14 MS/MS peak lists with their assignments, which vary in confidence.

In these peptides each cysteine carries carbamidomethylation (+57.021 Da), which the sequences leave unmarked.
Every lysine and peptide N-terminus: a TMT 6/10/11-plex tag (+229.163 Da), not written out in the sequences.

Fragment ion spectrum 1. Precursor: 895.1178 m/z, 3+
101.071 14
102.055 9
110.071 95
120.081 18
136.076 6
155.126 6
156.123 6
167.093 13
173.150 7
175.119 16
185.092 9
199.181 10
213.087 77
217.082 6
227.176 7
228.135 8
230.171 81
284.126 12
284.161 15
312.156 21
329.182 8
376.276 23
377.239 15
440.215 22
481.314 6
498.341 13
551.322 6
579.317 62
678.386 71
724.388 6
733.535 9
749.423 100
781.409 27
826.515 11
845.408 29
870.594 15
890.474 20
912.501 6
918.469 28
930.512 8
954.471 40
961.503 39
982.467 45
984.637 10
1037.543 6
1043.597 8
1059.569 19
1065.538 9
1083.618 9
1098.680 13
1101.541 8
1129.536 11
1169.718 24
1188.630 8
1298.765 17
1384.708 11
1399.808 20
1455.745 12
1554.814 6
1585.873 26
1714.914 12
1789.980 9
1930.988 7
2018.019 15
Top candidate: M(ox)TFYGHFVAGEDQESIQPLLR [90%]
Monoisotopic mass: 2682.3315 Da
Protein: Proline dehydrogenase 1, mitochondrial (PRODH, O43272)
Residues whose order the peaks leave open: M1-G5, G10-D12, Q13-E14, S15-Q17, P18-L20
Fragment ions: Q immonium = 101.071; E immonium = 102.055; H immonium = 110.071; F immonium = 120.081; Y immonium = 136.076; y1 = 175.119; int. VAG = 228.135; intact tag = 230.171; int. SIQ = 329.182; y4-NH3 = 481.314; y4 = 498.341; b4-CH4SO = 724.388; b5-CH4SO = 781.409; y7 = 826.515; b5 = 845.408; b6-CH4SO = 918.469; a6 = 954.471; b6 = 982.467; b7-CH4SO = 1065.538; y9 = 1083.618; a7 = 1101.541; b7 = 1129.536; y12 = 1384.708; y13 = 1455.745; y14 = 1554.814

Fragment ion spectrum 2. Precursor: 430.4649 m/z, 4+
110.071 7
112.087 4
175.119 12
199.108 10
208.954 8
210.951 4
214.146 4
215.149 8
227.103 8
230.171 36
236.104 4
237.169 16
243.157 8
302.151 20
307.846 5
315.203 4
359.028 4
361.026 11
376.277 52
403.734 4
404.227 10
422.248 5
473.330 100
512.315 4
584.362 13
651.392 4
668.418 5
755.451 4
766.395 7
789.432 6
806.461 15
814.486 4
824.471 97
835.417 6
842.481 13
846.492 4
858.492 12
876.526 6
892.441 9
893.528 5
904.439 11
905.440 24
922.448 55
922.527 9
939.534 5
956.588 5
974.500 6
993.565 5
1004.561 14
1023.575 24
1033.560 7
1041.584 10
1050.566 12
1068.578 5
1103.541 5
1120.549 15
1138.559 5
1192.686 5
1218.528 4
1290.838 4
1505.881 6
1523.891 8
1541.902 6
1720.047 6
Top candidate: RGS(ph)RSS(ph)PEPK [70%] / RGSRS(ph)S(ph)PEPK [15%] / RGS(ph)RS(ph)SPEPK [10%]
Protein: Serine/arginine repetitive matrix protein 2 (SRRM2, Q9UQ35)
Fragment ions (top candidate): R-NH3 immonium = 112.087; intact tag = 230.171; y2 2+ = 237.169; y1 = 376.277; y2 = 473.330; b3-H3PO4 = 512.315; y3-H2O = 584.362; b4-H3PO4 = 668.418; b5-H3PO4 = 755.451; b4 = 766.395; b5-H2O = 835.417; b6-H3PO4 = 922.448

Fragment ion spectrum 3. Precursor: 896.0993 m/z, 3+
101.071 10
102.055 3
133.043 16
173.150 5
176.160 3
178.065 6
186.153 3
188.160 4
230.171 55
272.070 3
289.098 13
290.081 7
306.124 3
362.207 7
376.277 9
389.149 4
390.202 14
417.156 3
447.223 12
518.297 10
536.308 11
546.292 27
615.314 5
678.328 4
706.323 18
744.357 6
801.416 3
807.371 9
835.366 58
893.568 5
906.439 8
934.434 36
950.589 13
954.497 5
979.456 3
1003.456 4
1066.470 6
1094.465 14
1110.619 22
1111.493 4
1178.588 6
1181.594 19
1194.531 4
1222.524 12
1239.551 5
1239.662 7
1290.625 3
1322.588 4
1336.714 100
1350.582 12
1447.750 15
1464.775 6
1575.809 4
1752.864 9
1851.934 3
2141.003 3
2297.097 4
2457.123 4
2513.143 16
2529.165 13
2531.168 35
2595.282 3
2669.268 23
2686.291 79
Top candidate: CGVCEVCQQPECGKCK [99%]
Monoisotopic mass: 2685.2774 Da
Protein: DNA (cytosine-5)-methyltransferase 1 (DNMT1, P26358)
Residues whose order the peaks leave open: none
Fragment ions: Q immonium = 101.071; E immonium = 102.055; C(cam) immonium = 133.043; intact tag = 230.171; int. CE-H2O = 272.070; int. CQ = 289.098; int. CE = 290.081; a1 = 362.207; y1 = 376.277; int. VCE = 389.149; b1 = 390.202; int. CQQ = 417.156; b2 = 447.223; a3 = 518.297; y2 = 536.308; b3 = 546.292; a4 = 678.328; b4 = 706.323; int. PECGK = 801.416; a5 = 807.371; b5 = 835.366; y3 = 893.568; a6 = 906.439; b6 = 934.434; y4 = 950.589; a7 = 1066.470; b7 = 1094.465; y5 = 1110.619; a8 = 1194.531; b8 = 1222.524; y6 = 1239.662; a9 = 1322.588; y7 = 1336.714; b9 = 1350.582; y8-NH3 = 1447.750; y8 = 1464.775; y9-NH3 = 1575.809; y10 = 1752.864; y11 = 1851.934; y13 = 2141.003; y15 = 2297.097; p = 2686.291

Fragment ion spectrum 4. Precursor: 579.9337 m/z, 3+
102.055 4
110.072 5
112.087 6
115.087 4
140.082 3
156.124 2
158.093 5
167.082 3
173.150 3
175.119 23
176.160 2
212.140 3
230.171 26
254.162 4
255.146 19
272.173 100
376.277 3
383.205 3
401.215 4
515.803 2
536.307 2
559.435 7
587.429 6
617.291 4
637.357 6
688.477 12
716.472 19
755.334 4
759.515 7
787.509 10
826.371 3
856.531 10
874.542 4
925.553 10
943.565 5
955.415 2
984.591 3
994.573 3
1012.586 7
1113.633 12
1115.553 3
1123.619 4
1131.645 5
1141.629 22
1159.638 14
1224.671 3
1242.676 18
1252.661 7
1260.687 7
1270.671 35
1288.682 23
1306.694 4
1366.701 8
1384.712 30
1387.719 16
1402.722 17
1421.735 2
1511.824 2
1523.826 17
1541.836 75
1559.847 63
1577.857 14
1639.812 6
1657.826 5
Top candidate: KEASS(ph)S(ph)EEPR [70%] / KEAS(ph)S(ph)SEEPR [20%] / KEAS(ph)SS(ph)EEPR [5%]
Protein: NK-tumor recognition protein (NKTR, P30414)
Fragment ions (top candidate): E immonium = 102.055; R-NH3 immonium = 112.087; y1-NH3 = 158.093; y1 = 175.119; intact tag = 230.171; y2-H2O = 254.162; y2-NH3 = 255.146; y2 = 272.173; y3-H2O = 383.205; y3 = 401.215; a1 = 559.435; b1 = 587.429; a2 = 688.477; b2 = 716.472; a3 = 759.515; b3 = 787.509; b4-H2O = 856.531; b4 = 874.542; b5-H3PO4 = 943.565

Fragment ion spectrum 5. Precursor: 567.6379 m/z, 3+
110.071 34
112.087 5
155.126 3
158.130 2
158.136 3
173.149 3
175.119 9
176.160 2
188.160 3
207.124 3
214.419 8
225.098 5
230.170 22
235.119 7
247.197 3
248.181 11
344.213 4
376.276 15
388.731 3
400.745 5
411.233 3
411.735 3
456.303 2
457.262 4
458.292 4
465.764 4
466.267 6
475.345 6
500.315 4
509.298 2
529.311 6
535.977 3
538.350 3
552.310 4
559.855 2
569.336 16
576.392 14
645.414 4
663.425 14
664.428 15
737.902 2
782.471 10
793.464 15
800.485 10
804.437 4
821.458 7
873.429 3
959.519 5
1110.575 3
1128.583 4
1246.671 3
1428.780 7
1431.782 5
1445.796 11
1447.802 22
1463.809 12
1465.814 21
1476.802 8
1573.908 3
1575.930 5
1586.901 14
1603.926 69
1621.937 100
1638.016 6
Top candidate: NRS(ph)PHHSTVK [95%]
Monoisotopic mass: 1699.8925 Da
Protein: Smad nuclear-interacting protein 1 (SNIP1, Q8TAD8)
Residues whose order the peaks leave open: S3-H5
Fragment ions: H immonium = 110.071; R-NH3 immonium = 112.087; intact tag = 230.170; b1 = 344.213; y1 = 376.276; y5 2+ = 400.745; y2 = 475.345; b2 = 500.315; y8-H3PO4 2+ = 552.310; b3-H3PO4 = 569.336; y3 = 576.392; y4-H2O = 645.414; y4 = 663.425; y5-H2O = 782.471; y5 = 800.485; b8-H3PO4 = 1128.583

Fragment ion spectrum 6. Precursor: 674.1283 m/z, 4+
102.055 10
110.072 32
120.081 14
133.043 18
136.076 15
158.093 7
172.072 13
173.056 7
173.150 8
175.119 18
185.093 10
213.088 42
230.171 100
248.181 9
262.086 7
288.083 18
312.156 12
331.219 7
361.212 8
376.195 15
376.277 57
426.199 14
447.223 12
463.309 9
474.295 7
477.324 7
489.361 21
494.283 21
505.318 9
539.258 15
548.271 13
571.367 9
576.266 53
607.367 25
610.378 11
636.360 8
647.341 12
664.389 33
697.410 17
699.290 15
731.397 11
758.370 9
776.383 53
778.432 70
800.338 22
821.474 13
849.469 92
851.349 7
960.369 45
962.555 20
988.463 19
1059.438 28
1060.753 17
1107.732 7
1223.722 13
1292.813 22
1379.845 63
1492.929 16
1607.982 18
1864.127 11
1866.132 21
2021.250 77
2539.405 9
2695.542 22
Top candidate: GCEVTPDVNISGQKFNIK [99%]
Monoisotopic mass: 2692.4827 Da
Protein: Fermitin family homolog 2 (FERMT2, Q96AC1)
Residues whose order the peaks leave open: G1-C2, V4-T5, P6-D7, V8-N9, G12-Q13, K14-N16
Fragment ions: E immonium = 102.055; F immonium = 120.081; C(cam) immonium = 133.043; intact tag = 230.171; int. PDV = 312.156; y1 = 376.277; int. PDVN = 426.199; b2 = 447.223; y2 = 489.361; a3 = 548.271; b3 = 576.266; b5-H2O = 758.370; b5 = 776.383; b7 = 988.463; y5 = 1107.732; y7 = 1292.813; y8 = 1379.845; y9 = 1492.929

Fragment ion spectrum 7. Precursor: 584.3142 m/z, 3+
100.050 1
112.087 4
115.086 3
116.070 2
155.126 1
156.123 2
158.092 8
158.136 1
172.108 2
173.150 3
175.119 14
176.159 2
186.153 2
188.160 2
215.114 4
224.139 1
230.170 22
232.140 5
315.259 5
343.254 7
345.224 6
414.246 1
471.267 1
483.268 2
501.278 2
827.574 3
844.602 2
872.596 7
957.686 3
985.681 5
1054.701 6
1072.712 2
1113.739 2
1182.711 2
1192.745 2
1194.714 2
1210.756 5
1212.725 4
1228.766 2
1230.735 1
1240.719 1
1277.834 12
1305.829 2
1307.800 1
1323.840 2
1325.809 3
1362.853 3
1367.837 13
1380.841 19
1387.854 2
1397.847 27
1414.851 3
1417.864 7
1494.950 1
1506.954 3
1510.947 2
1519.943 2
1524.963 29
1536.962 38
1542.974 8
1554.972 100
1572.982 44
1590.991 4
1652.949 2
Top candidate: LATKLS(ph)SS(ph)LGR [55%] / LATKLS(ph)S(ph)SLGR [20%] / LATKLSS(ph)S(ph)LGR [15%]
Protein: Rhotekin (RTKN, Q9BST9)
Fragment ions (top candidate): R-NH3 immonium = 112.087; y1-NH3 = 158.092; y1 = 175.119; y2-NH3 = 215.114; intact tag = 230.170; y2 = 232.140; a1 = 315.259; b1 = 343.254; y3 = 345.224; y4-H3PO4 = 414.246; y5-H3PO4 = 501.278; a4 = 844.602; b4 = 872.596; a5 = 957.686; b5 = 985.681; b6-H3PO4 = 1054.701

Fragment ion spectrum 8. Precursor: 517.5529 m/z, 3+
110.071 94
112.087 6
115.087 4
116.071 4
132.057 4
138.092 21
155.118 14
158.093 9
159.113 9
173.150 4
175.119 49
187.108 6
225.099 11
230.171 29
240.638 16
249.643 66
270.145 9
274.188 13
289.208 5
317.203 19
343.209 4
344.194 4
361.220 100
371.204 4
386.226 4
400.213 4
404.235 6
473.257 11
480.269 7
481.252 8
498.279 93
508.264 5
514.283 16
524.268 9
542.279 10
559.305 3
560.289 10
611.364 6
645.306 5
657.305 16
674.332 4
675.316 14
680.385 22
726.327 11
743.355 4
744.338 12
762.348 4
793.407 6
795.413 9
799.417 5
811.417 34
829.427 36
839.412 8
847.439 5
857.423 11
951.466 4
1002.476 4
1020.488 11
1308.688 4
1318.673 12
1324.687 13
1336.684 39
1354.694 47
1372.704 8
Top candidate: SSSS(ph)DS(ph)IHSVR [50%] / SSS(ph)SDS(ph)IHSVR [45%]
Protein: Protein phosphatase Slingshot homolog 1 (SSH1, Q8WYL5)
Fragment ions (top candidate): H immonium = 110.071; R-NH3 immonium = 112.087; y1-NH3 = 158.093; int. SV-CO = 159.113; y1 = 175.119; int. SV = 187.108; int. HS = 225.099; intact tag = 230.171; y4-H2O 2+ = 240.638; y4 2+ = 249.643; y2 = 274.188; a1 = 289.208; b1 = 317.203; y3-H2O = 343.209; y3-NH3 = 344.194; y3 = 361.220; b2-H2O = 386.226; b2 = 404.235; b3-H2O = 473.257; y4-H2O = 480.269; y4-NH3 = 481.252; y4 = 498.279; b4-H3PO4 = 560.289; y5 = 611.364; b5-H3PO4 = 675.316; y6-H3PO4 = 680.385; y7-H3PO4 = 795.413

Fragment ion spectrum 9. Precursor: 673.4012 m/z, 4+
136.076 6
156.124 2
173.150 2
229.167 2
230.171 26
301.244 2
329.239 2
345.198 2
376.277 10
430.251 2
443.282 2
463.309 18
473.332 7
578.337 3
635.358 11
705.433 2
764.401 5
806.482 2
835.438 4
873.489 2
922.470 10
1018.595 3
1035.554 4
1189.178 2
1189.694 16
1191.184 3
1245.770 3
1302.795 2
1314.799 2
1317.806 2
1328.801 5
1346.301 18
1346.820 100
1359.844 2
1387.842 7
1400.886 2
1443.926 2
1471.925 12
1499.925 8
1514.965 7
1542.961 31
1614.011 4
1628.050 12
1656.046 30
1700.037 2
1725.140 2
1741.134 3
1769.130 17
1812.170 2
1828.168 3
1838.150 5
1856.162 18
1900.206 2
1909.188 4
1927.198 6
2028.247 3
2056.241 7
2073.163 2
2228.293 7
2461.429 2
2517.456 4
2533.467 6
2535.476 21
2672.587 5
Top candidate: AEQQKKAAIISAEGDSK [99%]
Monoisotopic mass: 2689.5786 Da
Protein: Prohibitin 1 (PHB1, P35232)
Residues whose order the peaks leave open: A1-E2, Q3-K6
Fragment ions: intact tag = 230.171; y1 = 376.277; b2 = 430.251; y2 = 463.309; y3 = 578.337; y4 = 635.358; y5 = 764.401; y6 = 835.438; y7 = 922.470; y8 = 1035.554; b6 = 1400.886; a7 = 1443.926; b7 = 1471.925; a8 = 1514.965; b8 = 1542.961; a9 = 1628.050; b9 = 1656.046; a10 = 1741.134; b10 = 1769.130; a11 = 1828.168; b11-H2O = 1838.150; b11 = 1856.162; b12-H2O = 1909.188; b12 = 1927.198; a13 = 2028.247; b13 = 2056.241; b15 = 2228.293

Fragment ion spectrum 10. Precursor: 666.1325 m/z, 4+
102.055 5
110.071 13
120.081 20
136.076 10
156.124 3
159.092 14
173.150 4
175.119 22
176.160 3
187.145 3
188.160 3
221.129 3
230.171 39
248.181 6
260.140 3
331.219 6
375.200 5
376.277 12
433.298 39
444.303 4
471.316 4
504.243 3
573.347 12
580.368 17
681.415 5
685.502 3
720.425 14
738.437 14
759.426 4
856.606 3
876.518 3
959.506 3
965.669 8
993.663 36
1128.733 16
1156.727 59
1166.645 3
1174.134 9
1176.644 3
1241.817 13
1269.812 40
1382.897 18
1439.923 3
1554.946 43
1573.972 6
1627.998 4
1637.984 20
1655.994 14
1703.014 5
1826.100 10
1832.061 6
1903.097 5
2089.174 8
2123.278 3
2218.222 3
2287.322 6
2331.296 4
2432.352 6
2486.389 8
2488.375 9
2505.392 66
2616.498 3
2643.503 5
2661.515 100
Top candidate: TIEWAEEIKKIEEAER [90%]
Monoisotopic mass: 2660.4994 Da
Protein: Ubiquitin-associated protein 1 (UBAP1, Q9NZ09)
Residues whose order the peaks leave open: I8-E12, A14-E15
Fragment ions: E immonium = 102.055; W immonium = 159.092; y1 = 175.119; intact tag = 230.171; b1 = 331.219; y3 = 375.200; b2 = 444.303; y4 = 504.243; b3 = 573.347; b4 = 759.426; b6 = 959.506; y9 = 1573.972; y10 = 1703.014; y11 = 1832.061; y12 = 1903.097; y13 = 2089.174; y14 = 2218.222; b13 = 2287.322; y15 = 2331.296; p = 2661.515

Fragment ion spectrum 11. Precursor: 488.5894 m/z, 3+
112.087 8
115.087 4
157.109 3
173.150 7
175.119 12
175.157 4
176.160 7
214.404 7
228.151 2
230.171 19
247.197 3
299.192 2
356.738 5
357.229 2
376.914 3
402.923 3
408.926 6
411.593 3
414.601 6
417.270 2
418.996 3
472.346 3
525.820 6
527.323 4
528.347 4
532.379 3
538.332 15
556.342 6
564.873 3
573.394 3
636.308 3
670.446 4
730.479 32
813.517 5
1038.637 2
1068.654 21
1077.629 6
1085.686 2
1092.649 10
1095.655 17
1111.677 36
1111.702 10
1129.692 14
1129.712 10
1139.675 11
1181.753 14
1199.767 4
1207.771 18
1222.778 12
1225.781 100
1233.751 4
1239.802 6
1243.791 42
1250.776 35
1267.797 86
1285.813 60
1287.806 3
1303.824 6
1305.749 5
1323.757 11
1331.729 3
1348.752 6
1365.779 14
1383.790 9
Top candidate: S(ph)RT(ph)PTKR [50%] / S(ph)RTPT(ph)KR [40%]
Protein: Serine/arginine repetitive matrix protein 2 (SRRM2, Q9UQ35)
Fragment ions (top candidate): R-NH3 immonium = 112.087; y1-H2O = 157.109; y1 = 175.119; b2-H3PO4 2+ = 228.151; intact tag = 230.171; y4-H2O 2+ = 356.738; y4-NH3 2+ = 357.229; y2 = 532.379; b3-H3PO4 = 636.308; y4 = 730.479; y5-H3PO4 = 813.517

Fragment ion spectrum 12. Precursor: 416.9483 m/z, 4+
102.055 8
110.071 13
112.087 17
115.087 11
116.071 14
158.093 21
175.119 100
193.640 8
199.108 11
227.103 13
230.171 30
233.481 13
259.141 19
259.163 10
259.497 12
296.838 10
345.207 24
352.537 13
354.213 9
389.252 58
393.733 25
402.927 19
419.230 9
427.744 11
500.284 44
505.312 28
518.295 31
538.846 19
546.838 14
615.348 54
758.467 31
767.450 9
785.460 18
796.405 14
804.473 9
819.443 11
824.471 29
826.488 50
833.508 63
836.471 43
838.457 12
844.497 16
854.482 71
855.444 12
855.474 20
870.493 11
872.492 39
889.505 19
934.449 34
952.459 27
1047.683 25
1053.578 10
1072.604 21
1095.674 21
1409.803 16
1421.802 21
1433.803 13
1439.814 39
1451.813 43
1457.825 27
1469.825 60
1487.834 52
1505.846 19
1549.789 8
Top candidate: RS(ph)SRSS(ph)PELTR [40%] / RSS(ph)RSS(ph)PELTR [25%] / RSSRS(ph)S(ph)PELTR [25%]
Protein: Serine/arginine repetitive matrix protein 2 (SRRM2, Q9UQ35)
Fragment ions (top candidate): E immonium = 102.055; R-NH3 immonium = 112.087; y1-NH3 = 158.093; y1 = 175.119; b1 2+ = 193.640; intact tag = 230.171; y2-NH3 = 259.141; y3 = 389.252; y4-H2O = 500.284; y4 = 518.295; y5 = 615.348; b5-H3PO4 = 785.460; b4 = 796.405; b6-H3PO4 = 952.459

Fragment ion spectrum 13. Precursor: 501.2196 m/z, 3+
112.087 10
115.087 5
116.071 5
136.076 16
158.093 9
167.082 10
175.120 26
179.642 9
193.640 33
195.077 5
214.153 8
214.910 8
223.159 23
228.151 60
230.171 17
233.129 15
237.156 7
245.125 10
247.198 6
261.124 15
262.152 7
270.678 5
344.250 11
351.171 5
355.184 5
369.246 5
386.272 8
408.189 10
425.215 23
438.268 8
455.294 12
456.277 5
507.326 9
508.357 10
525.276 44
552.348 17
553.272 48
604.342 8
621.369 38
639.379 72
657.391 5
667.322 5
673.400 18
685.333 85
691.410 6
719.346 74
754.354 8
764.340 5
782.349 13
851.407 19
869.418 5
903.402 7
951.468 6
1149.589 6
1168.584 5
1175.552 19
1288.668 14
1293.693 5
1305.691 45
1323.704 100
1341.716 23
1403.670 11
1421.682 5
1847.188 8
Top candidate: RS(ph)PS(ph)PYYSR [99%]
Monoisotopic mass: 1500.6367 Da
Residues whose order the peaks leave open: P3-S4, P5-Y6
Fragment ions: R-NH3 immonium = 112.087; Y immonium = 136.076; y1-NH3 = 158.093; y1 = 175.120; b1 2+ = 193.640; b2-H3PO4 2+ = 228.151; intact tag = 230.171; int. PY-CO = 233.129; y2-NH3 = 245.125; int. PY = 261.124; y2 = 262.152; b1 = 386.272; y3-NH3 = 408.189; y3 = 425.215; b2-H3PO4 = 455.294; a2 = 525.276; b3-H3PO4 = 552.348; b2 = 553.272; y5-H2O = 667.322; y5 = 685.333; b4-H3PO4 = 719.346; y6-H3PO4 = 754.354; y7-H3PO4 = 851.407

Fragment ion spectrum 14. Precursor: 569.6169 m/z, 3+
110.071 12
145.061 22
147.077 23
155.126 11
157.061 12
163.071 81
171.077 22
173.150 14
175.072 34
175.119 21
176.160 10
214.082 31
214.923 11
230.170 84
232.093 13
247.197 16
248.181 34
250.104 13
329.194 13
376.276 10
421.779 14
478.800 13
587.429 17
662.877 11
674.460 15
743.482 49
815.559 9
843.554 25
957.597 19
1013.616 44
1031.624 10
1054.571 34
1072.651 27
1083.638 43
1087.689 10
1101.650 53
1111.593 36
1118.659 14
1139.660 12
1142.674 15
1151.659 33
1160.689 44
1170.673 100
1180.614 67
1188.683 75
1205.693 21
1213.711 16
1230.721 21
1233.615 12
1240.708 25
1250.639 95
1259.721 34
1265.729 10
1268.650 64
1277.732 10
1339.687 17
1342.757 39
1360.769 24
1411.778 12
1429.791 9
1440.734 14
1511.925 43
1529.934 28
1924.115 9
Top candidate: KSS(ph)VNGSSATSSG [95%]
Monoisotopic mass: 1705.8290 Da
Protein: Polycomb complex protein BMI-1 (BMI1, P35226)
Residues whose order the peaks leave open: S3-N5, S7-T10, S12-G13
Fragment ions: y2-H2O = 145.061; y2 = 163.071; intact tag = 230.170; y3-H2O = 232.093; y3 = 250.104; b4-H3PO4 2+ = 421.779; b5-H3PO4 2+ = 478.800; b1 = 587.429; b2 = 674.460; b3-H3PO4 = 743.482; b6-H3PO4 = 1013.616; b5 = 1054.571; b6 = 1111.593; b7-H2O = 1180.614

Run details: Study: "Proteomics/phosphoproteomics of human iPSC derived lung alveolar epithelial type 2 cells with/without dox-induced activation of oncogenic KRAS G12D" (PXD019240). Sample species: Homo sapiens. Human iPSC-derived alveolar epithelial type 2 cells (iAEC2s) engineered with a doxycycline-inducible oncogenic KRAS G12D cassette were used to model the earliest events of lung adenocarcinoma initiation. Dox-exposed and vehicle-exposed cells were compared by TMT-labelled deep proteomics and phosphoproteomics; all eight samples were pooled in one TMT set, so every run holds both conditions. Peptides were produced with trypsin as the protease. Instrument | Q Exactive HF-X. Multiply charged fragments may be listed at their singly charged m/z, since the data were charge-deconvoluted.